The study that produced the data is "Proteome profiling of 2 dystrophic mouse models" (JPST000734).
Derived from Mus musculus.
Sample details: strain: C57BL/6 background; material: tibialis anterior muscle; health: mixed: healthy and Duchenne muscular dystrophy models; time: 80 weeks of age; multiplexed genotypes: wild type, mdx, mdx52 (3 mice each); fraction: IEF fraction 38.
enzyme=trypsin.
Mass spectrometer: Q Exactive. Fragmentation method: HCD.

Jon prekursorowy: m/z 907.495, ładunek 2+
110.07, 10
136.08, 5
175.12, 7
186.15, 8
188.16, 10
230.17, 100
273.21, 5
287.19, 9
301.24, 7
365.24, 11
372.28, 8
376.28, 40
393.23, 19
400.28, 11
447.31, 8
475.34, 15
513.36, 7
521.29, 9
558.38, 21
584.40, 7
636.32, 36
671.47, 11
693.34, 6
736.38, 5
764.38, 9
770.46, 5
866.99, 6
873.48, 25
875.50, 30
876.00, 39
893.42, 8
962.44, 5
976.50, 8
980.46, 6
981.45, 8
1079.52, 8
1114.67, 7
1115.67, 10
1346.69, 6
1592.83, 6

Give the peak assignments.
376.28 (y1 +K[TMT6plex]); 475.34 (y2 +V); 393.23 (b1 +[TMT6plex]-Y); 521.29 (b2 +Q); 636.32 (b3 +D); 693.34 (b4 +G); 764.38 (b5 +A); 893.42 (b6 +E); 980.46 (b7 +S); 1079.52 (b8 +V); 558.38 (y3-64); 671.47 (y4-64); 1114.67 (y9-64); 962.44 (b7-18); 365.24 (a1); 736.38 (a5); 875.50 (precursor-64^2); 136.08 (imm(Y)); 230.17 (tag ion); 876.00 (precursor-64^2 isotope)

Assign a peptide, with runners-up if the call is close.
1) [TMT6plex]-YQDGAESVLM[Oxidation]VK[TMT6plex]	almost certain

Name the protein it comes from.
Adhesion G protein-coupled receptor F5 (Adgrf5, G5E8Q8), residues 520 to 531.

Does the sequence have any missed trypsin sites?
No, none.

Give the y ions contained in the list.
y1 and y2.